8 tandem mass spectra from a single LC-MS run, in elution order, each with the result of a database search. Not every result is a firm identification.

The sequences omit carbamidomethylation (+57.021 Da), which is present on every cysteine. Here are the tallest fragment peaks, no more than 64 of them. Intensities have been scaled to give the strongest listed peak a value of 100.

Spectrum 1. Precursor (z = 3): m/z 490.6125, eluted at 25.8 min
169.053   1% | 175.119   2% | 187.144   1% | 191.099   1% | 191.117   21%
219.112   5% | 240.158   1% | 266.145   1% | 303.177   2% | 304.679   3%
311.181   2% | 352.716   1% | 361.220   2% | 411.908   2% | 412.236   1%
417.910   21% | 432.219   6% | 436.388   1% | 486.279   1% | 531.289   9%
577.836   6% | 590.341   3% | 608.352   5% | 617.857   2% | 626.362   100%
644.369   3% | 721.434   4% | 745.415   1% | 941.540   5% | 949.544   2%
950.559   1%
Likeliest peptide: AFPGRPVTIVQ[Deamidated]QR - 0.95; AFPGRPVTIVQQ[Deamidated]R - 0.05
Mods: deamidation on Q11 | Species: Ferrimicrobium acidiphilum | Order not fixed by the main ion series: A1-F2, G4-R5, P6-V7
Peaks accounted for for the leading candidate:
mz,ion
175.119,y1
191.117,a2
219.112,b2
266.145,y4(2+)
303.177,y2
311.181,int. PGR
417.910,y11(3+)
432.219,y3
531.289,y4
577.836,y10(2+)
608.352,int. PGRPVT
617.857,y11-NH3(2+)
626.362,y11(2+)
644.369,y5
745.415,y6
941.540,y8

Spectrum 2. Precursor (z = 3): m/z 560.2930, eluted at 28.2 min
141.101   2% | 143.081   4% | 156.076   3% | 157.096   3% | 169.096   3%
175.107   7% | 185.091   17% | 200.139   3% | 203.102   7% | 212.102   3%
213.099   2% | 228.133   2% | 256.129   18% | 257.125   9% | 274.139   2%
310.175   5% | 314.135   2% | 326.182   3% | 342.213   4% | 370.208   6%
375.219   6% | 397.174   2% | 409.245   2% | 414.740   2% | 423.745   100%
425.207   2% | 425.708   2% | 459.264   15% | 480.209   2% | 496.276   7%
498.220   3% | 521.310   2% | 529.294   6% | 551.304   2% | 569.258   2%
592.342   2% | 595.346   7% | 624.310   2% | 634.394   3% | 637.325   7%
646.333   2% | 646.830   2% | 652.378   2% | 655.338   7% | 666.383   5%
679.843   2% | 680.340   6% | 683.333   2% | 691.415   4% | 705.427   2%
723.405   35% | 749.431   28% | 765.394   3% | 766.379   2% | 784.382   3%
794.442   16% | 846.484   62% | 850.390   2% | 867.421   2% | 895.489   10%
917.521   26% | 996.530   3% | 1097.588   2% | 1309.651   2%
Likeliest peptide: AANLPDTTTAGAVSVYK - 0.99
Mods: none | Species: Ferrimicrobium acidiphilum | Order not fixed by the main ion series: P5-D6, Y16-K17
Peaks accounted for:
mz,ion
143.081,b2
228.133,int. GAV
256.129,int. TTA-H2O
257.125,b3
274.139,int. TTA
310.175,y2
314.135,int. PDT
342.213,a4
370.208,b4
409.245,y3
496.276,y4
595.346,y5
646.333,y13-H2O(2+)
646.830,y13-NH3(2+)
655.338,y13(2+)
666.383,y6
683.333,b7
723.405,y7
766.379,b8-H2O
784.382,b8
794.442,y8
867.421,b9-H2O
895.489,y9
996.530,y10
1097.588,y11
1309.651,y13

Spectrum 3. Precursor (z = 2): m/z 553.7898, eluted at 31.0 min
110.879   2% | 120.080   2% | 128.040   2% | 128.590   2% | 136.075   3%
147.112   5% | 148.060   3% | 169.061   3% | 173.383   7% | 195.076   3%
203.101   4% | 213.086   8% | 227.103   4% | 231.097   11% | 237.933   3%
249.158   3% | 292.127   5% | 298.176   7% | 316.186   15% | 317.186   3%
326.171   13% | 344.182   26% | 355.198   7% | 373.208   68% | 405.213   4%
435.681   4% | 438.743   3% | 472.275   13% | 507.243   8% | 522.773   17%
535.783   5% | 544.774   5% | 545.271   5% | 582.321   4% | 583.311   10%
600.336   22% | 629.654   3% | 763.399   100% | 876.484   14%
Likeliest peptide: [Formyl]-TTLYQVPEK - 0.90
Mods: formylation on the N-terminus | Species: Ferrimicrobium acidiphilum | Order not fixed by the main ion series: T1-T2, P7-E8
Peaks accounted for:
mz,ion
136.075,imm(Y)
147.112,y1
203.101,a2
213.086,b2-H2O
227.103,int. PE
231.097,b2
292.127,int. YQ
316.186,a3
326.171,b3-H2O
344.182,b3
355.198,y3-H2O
373.208,y3
405.213,int. LYQ
438.743,y7(2+)
472.275,y4
507.243,b4
545.271,precursor-NH3(2+)
582.321,y5-H2O
583.311,y5-NH3
600.336,y5
763.399,y6
876.484,y7

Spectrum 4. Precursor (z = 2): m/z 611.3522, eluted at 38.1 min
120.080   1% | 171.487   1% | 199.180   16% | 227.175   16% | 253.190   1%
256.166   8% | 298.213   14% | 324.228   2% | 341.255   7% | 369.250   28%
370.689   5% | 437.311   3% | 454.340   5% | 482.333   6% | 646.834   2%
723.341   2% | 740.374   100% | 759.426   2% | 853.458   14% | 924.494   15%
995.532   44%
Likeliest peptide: LLAAIPSYFAR - 0.90
Mods: none | Species: Ferrimicrobium acidiphilum | Order not fixed by the main ion series: P6-R11
Peaks accounted for:
mz,ion
120.080,imm(F)
199.180,a2
227.175,b2
256.166,int. LAA
298.213,b3
341.255,a4
369.250,b4
370.689,y6(2+)
454.340,a5
482.333,b5
723.341,y6-NH3
740.374,y6
853.458,y7
924.494,y8
995.532,y9

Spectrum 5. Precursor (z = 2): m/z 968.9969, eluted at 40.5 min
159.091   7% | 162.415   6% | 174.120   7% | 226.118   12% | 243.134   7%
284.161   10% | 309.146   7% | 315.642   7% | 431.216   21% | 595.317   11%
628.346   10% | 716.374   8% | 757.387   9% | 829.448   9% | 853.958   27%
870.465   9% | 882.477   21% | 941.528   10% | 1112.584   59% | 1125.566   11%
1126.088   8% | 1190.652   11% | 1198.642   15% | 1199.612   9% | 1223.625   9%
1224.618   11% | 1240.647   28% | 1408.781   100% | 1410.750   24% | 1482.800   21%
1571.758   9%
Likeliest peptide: TEPQAGIQPWLNAIDGAR - 0.90
Mods: none | Species: Ferrimicrobium acidiphilum | Order not fixed by the main ion series: T1-E2, P3-A5, G6-I7, P9-W10, N12-R18
Peaks accounted for:
mz,ion
159.091,imm(W)
595.317,int. PQAGIQ
716.374,y7
829.448,y8
853.958,y16(2+)
1112.584,y10
1223.625,y11-NH3
1224.618,y11-NH3 M+1
1240.647,y11
1410.750,y13

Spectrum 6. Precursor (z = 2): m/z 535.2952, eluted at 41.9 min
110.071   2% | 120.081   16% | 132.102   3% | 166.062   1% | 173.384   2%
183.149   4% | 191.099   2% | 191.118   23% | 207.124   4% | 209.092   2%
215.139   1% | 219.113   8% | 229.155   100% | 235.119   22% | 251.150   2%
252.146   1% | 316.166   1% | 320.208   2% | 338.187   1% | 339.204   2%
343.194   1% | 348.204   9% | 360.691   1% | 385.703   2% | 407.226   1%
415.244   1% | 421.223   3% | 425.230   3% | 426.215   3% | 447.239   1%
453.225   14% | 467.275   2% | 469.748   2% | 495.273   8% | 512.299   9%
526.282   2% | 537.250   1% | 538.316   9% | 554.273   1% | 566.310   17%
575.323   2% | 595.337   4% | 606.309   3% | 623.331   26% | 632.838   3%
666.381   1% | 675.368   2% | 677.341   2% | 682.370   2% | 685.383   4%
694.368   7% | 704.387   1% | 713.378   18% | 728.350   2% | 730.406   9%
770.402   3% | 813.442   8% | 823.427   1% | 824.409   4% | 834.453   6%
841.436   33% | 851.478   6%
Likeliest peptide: AFPHIFQPL - 0.99
Mods: none | Species: Ferrimicrobium acidiphilum | Order not fixed by the main ion series: A1-F2
Peaks accounted for:
mz,ion
110.071,imm(H)
120.081,imm(F)
132.102,y1
191.118,a2
207.124,int. PH-CO
219.113,b2
229.155,y2
235.119,int. PH
251.150,int. HI
316.166,b3
339.204,y3-H2O
348.204,int. PHI
421.223,b7(2+)
425.230,a4
453.225,b4
469.748,b8(2+)
495.273,int. FPHI
538.316,a5
566.310,b5
623.331,int. PHIFQ
685.383,a6
713.378,b6
813.442,a7
823.427,b7-H2O
824.409,b7-NH3
834.453,y7-NH3
841.436,b7
851.478,y7

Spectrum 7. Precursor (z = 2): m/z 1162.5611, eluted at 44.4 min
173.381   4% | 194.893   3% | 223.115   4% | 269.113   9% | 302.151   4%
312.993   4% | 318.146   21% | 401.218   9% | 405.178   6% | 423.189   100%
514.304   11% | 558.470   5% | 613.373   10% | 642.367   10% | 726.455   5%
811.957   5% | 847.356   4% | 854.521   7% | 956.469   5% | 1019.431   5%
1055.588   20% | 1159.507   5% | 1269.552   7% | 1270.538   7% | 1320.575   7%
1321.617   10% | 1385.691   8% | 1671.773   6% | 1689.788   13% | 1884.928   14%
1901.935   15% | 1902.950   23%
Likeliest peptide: VIPGFVIQGGSPTNNDFGTPGYS - 0.90
Mods: none | Species: Ferrimicrobium acidiphilum | Order not fixed by the main ion series: V1-F5, G9-S11, P12-T19, P20-G21, Y22-S23
Peaks accounted for:
mz,ion
269.113,y2
302.151,int. PGF
318.146,int. PGY
401.218,int. PGFV
405.178,y4-H2O
423.189,y4
514.304,b5
613.373,b6
642.367,int. PGFVIQ
726.455,b7
854.521,b8
1055.588,b11
1269.552,y12
1884.928,b19-NH3
1901.935,b19
1902.950,b19 M+1

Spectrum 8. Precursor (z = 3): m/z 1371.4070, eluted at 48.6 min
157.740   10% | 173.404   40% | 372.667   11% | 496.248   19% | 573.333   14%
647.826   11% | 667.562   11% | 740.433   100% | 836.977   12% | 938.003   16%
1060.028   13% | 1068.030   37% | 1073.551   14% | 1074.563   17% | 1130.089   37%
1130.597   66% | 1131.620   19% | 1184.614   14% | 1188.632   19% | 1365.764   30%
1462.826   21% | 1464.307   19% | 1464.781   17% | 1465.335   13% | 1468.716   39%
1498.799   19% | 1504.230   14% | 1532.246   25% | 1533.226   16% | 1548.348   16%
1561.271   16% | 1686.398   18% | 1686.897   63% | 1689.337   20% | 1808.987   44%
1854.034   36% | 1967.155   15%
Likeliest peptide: HSATVPDSYLLPAASGLHSIQIPLLLDIAVYDPPVAQTK with an M+1 precursor - 0.60
Peaks accounted for:
mz,ion
496.248,b5
740.433,y7
1073.551,b21(2+)
1130.089,b22(2+)
1130.597,b22(2+) M+1
1184.614,b11
1188.632,y11
1464.307,y28(2+)
1686.398,b32(2+)
1686.897,b32(2+) M+1

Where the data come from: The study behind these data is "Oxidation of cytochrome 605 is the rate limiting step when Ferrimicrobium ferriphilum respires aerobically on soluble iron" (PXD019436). organism=Ferrimicrobium acidiphilum DSM 19497. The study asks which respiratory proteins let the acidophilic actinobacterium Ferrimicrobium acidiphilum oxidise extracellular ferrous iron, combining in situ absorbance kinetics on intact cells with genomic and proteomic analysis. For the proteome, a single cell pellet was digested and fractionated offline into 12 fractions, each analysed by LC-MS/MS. Sample conditions: strain: DSM 19497; material: cells. Proteolysis was carried out with trypsin. Setup: Orbitrap Fusion, HCD.